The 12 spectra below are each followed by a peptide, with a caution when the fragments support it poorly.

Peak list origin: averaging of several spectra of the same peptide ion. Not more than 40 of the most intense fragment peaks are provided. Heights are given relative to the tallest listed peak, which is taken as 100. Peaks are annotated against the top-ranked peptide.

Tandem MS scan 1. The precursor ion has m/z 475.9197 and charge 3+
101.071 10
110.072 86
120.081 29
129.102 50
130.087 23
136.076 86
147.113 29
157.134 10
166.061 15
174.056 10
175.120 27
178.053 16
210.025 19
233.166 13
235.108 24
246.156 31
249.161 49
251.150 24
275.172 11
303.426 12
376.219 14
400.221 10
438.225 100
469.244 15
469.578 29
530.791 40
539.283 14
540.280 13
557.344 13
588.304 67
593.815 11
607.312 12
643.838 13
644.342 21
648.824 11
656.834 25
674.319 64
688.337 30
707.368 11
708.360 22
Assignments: 175.120 -> y1 +R | 246.156 -> y2 +A | 530.791 -> y9 2+ | 588.304 -> y10 2+ +D | 656.834 -> y11 2+ +H | 438.225 -> y11 3+ | 251.150 -> b2 +LH | 644.342 -> y6-H2O | 110.072 -> imm H
Assignment: LHDERLSTVEAR
Reliability: probable
Alternatives: nothing close
Order not shown by the fragments: E4-E10

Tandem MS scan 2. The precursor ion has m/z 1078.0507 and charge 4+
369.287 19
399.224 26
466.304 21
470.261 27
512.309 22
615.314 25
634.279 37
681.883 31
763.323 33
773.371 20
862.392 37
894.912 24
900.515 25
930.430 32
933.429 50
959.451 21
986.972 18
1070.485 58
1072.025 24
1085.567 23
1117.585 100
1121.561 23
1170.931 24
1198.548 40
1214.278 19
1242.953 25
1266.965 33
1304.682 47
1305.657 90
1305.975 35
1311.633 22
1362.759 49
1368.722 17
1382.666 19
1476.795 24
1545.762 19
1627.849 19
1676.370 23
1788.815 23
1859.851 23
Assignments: 634.279 -> y6 | 763.323 -> y7 +E | 862.392 -> y8 +V | 933.429 -> y9 +A | 1070.485 -> y10 +H | 1198.548 -> y11 +Q | 1311.633 -> y12 +I | 1382.666 -> y13 +A | 773.371 -> y14 2+ +Y | 1788.815 -> y17 +GGE | 894.912 -> y17 2+ | 1859.851 -> y18 +A | 930.430 -> y18 2+ | 986.972 -> y19 2+ +I | 1072.025 -> y21 2+ +GL | 1121.561 -> y22 2+ +V | 1304.682 -> y26 2+ | 1368.722 -> y27 2+ +K | 1117.585 -> y33 3+ | 1170.931 -> y34 3+ +C[Carbamidomethyl] | 1242.953 -> y36 3+ +SE | 512.309 -> b5 | 959.451 -> b9 | 399.224 -> GILD internal | 466.304 -> PGLVV internal | 615.314 -> PPTYGV internal
Assignment: LGILDASEC[Carbamidomethyl]PPTYGVKPGLVVGLIAGGEYAIQHAVEGAEDSR
Reliability: probable
Alternatives: nothing close
Order not shown by the fragments: L1-D5, S7-E8, P10-V15, P17-V20, G22-L23, G26-E28, G37-R42

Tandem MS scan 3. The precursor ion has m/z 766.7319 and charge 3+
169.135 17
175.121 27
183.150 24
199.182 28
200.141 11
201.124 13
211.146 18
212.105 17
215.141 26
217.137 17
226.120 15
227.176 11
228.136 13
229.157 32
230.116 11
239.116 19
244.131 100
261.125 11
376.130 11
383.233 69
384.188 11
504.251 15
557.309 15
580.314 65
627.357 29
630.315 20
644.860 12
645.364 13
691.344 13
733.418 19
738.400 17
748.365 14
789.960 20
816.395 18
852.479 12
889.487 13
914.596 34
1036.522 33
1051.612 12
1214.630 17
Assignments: 175.121 -> y1 +R | 816.395 -> y13 2+ | 1036.522 -> y17 2+ | 691.344 -> y17 3+ | 227.176 -> b2 +LI | 199.182 -> a2
Assignment: LIAQQLHWVDREPFTGTMR
Reliability: possible
Alternatives: nothing close

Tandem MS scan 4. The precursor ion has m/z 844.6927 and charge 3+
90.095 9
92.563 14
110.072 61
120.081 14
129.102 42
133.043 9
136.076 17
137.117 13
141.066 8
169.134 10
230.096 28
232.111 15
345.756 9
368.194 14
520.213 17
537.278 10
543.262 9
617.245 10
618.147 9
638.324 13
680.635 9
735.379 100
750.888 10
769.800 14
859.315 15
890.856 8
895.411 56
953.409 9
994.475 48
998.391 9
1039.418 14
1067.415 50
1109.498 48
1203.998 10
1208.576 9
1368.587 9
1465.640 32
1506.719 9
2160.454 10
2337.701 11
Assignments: 537.278 -> y5 | 638.324 -> y6 +T | 735.379 -> y7 +P | 368.194 -> y7 2+ | 895.411 -> y8 +C[Carbamidomethyl] | 994.475 -> y9 +V | 1109.498 -> y10 +D | 1208.576 -> y11 +V | 1368.587 -> y12 +C[Carbamidomethyl] | 1465.640 -> y13 +P | 859.315 -> b7 | 1067.415 -> b9 +HA | 769.800 -> b13 2+ | 998.391 -> b17 2+ | 1039.418 -> a9 | 110.072 -> imm H | 120.081 -> imm F | 133.043 -> imm C(cam)
Assignment: KSC[Carbamidomethyl]QHCDHAPC[Carbamidomethyl]VDVC[Carbamidomethyl]PTGASFR
Reliability: probable
Alternatives: nothing close
Order not shown by the fragments: K1-D7, H8-A9, G18-R22

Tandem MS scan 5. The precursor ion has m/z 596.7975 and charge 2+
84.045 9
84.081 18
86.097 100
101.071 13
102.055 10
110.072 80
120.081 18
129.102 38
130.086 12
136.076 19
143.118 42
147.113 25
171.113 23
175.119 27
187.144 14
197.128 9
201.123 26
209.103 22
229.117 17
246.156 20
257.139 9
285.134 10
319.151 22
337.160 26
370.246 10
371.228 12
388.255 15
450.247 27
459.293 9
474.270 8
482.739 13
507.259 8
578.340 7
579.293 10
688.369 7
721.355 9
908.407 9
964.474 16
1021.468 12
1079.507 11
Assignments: 147.113 -> y1 +K | 507.259 -> y5 | 721.355 -> y7 +DV | 1079.507 -> y11 | 171.113 -> b2 +LG | 129.102 -> y1-H2O | 130.086 -> y1-NH3 | 143.118 -> a2 | 84.081 -> imm K-NH3 | 86.097 -> imm L/I
Assignment: LGN[Deamidated]SVDVAMTGK
Reliability: probable
Alternatives: nothing close
Order not shown by the fragments: N3-V5, D6-V7, A8-G11

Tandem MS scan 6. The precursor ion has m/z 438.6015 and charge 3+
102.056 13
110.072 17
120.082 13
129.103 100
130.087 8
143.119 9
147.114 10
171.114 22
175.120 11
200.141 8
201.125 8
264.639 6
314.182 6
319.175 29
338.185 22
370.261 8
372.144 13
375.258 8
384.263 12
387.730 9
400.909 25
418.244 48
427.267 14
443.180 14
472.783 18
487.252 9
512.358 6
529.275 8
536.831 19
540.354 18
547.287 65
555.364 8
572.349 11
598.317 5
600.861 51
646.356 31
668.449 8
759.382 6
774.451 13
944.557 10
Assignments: 175.120 -> y1 +R | 319.175 -> y3 +SG | 418.244 -> y4 +V | 547.287 -> y5 +E | 646.356 -> y6 +V | 774.451 -> y7 +K | 387.730 -> y7 2+ | 944.557 -> y9 +GI | 472.783 -> y9 2+ | 536.831 -> y10 2+ +K | 572.349 -> y11 2+ +A | 600.861 -> y12 2+ +G | 400.909 -> y12 3+ | 171.114 -> b2 +LG | 427.267 -> b5 +AKG | 540.354 -> b6 +I | 668.449 -> b7 +K | 384.263 -> b8 2+ +V | 529.275 -> y5-H2O | 375.258 -> b8-H2O 2+ | 143.119 -> a2 | 512.358 -> a6 | 200.141 -> AK internal | 314.182 -> GAKG internal | 102.056 -> imm E
Assignment: LGAKGIKVEVSGR
Reliability: confident
Alternatives: nothing close
Order not shown by the fragments: S11-G12

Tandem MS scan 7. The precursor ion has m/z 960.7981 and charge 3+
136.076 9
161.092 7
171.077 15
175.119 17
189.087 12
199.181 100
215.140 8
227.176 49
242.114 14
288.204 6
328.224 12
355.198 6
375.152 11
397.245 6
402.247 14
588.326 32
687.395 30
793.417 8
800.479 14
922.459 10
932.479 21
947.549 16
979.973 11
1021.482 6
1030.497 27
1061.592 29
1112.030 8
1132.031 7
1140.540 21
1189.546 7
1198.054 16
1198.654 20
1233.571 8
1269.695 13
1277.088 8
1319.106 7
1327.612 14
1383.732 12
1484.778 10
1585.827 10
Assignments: 175.119 -> y1 +R | 288.204 -> y2 +I | 402.247 -> y3 +N | 588.326 -> y4 +W | 687.395 -> y5 +V | 800.479 -> y6 +I | 947.549 -> y7 +F | 1061.592 -> y8 +N | 1198.654 -> y9 +H | 1269.695 -> y10 +A | 1383.732 -> y11 +N | 1484.778 -> y12 +T | 1585.827 -> y13 +T | 793.417 -> y13 2+ | 979.973 -> y16 2+ +DEE | 1030.497 -> y17 2+ +T | 1112.030 -> y18 2+ +Y | 1140.540 -> y19 2+ +G | 1198.054 -> y20 2+ +D | 1233.571 -> y21 2+ +A | 1277.088 -> y22 2+ +S | 1327.612 -> y23 2+ +T | 227.176 -> b2 +LI | 328.224 -> b3 +T | 922.459 -> b9 | 1132.031 -> y19-NH3 2+ | 1189.546 -> y20-NH3 2+ | 1319.106 -> y23-NH3 2+ | 397.245 -> b4-H2O | 199.181 -> a2 | 161.092 -> TS-CO internal | 171.077 -> TS-H2O internal | 189.087 -> TS internal | 215.140 -> IT internal | 375.152 -> TSAD internal | 136.076 -> imm Y
Assignment: LITSADGYTDEETTNAHNFIVWNIR
Reliability: confident
Alternatives: nothing close
Order not shown by the fragments: D10-E12

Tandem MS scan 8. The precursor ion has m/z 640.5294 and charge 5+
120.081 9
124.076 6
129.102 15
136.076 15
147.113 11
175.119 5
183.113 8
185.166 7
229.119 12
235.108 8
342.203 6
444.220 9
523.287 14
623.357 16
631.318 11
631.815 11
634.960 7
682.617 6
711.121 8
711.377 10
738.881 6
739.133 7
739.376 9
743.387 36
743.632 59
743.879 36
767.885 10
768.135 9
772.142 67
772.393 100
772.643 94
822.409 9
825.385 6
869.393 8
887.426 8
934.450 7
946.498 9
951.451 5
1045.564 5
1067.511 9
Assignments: 147.113 -> y1 +K | 229.119 -> b2 +LD | 631.815 -> b10 2+ | 951.451 -> b24 3+ | 129.102 -> y1-H2O | 825.385 -> b13-NH3 2+ | 136.076 -> imm Y
Assignment: LDEDEQYRGRYQISVKPQGYQQAVTVK
Reliability: possible
Alternatives: nothing close

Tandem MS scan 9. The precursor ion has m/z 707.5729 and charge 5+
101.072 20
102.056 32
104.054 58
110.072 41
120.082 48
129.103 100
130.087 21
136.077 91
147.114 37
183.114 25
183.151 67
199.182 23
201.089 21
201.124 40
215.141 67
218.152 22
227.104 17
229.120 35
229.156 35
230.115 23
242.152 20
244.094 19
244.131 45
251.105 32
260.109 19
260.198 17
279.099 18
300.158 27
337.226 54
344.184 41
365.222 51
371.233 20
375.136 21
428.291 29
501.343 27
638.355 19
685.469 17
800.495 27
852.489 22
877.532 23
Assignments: 147.114 -> y1 +K | 218.152 -> y2 +A | 428.291 -> y4 +PL | 229.120 -> b2 +LD | 129.103 -> y1-H2O | 130.087 -> y1-NH3 | 201.124 -> a2 | 371.233 -> IEK internal | 101.072 -> imm Q | 102.056 -> imm E | 110.072 -> imm H | 120.082 -> imm F | 136.077 -> imm Y
Assignment: LDYAPIEKQWDLHFADYFAEDLKLLAPLAK
Reliability: possible
Alternatives: nothing close

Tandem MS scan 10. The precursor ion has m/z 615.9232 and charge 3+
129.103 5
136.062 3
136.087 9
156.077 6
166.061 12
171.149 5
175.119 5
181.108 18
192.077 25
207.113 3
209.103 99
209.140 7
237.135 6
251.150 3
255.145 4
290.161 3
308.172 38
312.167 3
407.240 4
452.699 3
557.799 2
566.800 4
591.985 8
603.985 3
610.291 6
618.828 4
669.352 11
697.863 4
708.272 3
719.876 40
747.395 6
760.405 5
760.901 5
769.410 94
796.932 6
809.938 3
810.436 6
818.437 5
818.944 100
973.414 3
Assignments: 156.077 -> y1 +H | 255.145 -> y2 +V | 708.272 -> y6 | 251.150 -> b2 +LH | 452.699 -> b8 2+ | 237.135 -> y2-H2O | 610.291 -> y6-H3PO4 | 973.414 -> b9-H2O
Assignment: LHHANDTDSFS[Phospho]ATNVH
Reliability: possible
Alternatives: LHHANDTDSFSAT[Phospho]NVH (possible)
The site of the modification is ambiguous.

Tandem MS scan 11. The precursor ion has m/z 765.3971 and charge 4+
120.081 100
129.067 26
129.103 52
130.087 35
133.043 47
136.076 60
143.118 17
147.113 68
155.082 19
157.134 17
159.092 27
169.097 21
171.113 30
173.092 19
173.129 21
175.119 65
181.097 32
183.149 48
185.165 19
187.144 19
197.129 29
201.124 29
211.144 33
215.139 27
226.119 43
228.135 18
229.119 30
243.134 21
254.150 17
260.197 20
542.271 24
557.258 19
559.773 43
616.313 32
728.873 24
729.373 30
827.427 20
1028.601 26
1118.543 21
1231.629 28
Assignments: 147.113 -> y1 +K | 260.197 -> y2 +L | 1028.601 -> y9 | 171.113 -> b2 +LG | 542.271 -> b5 +FSH | 1118.543 -> b10 | 559.773 -> b10 2+ | 1231.629 -> b11 +L | 616.313 -> b11 2+ | 728.873 -> b14 2+ +PAG | 129.103 -> y1-H2O | 130.087 -> y1-NH3 | 827.427 -> b16-NH3 2+ | 143.118 -> a2 | 226.119 -> PAG internal | 557.258 -> PTQTE internal | 120.081 -> imm F | 133.043 -> imm C(cam) | 729.373 -> b14 2+ isotope
Assignment: LGFSHPVDHQLPAGITAEC[Carbamidomethyl]PTQTEIVLK
Reliability: probable
Alternatives: nothing close
Order not shown by the fragments: L1-G2, F3-H5, P6-Q10, P12-G14, I15-C19, P20-V26

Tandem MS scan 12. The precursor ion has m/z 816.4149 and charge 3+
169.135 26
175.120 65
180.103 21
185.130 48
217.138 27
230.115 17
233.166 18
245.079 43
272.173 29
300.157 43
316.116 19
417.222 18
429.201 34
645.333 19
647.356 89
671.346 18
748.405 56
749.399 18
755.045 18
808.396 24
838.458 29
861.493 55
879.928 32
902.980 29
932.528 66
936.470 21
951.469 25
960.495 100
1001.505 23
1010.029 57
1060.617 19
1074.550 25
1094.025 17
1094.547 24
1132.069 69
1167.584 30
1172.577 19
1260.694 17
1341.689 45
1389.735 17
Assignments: 175.120 -> y1 +R | 647.356 -> y5 | 748.405 -> y6 +T | 861.493 -> y7 +L | 932.528 -> y8 +A | 1060.617 -> y9 +K | 1260.694 -> y11 +AE | 1389.735 -> y12 +E | 838.458 -> y15 2+ +SAK | 902.980 -> y16 2+ +E | 960.495 -> y17 2+ +D | 1010.029 -> y18 2+ +V | 1074.550 -> y19 2+ +E | 1132.069 -> y20 2+ +D | 755.045 -> y20 3+ | 1167.584 -> y21 2+ +A | 185.130 -> b2 +LA | 300.157 -> b3 +D | 429.201 -> b4 +E | 245.079 -> DE internal | 316.116 -> ADE internal | 749.399 -> y6 isotope
Assignment: LADEVDESAKEAEKALTPFIDR
Reliability: confident
Alternatives: nothing close
Order not shown by the fragments: S8-K10, A12-E13, P18-D21

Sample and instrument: The sample under study is from Escherichia coli. Peptides were fragmented with HCD.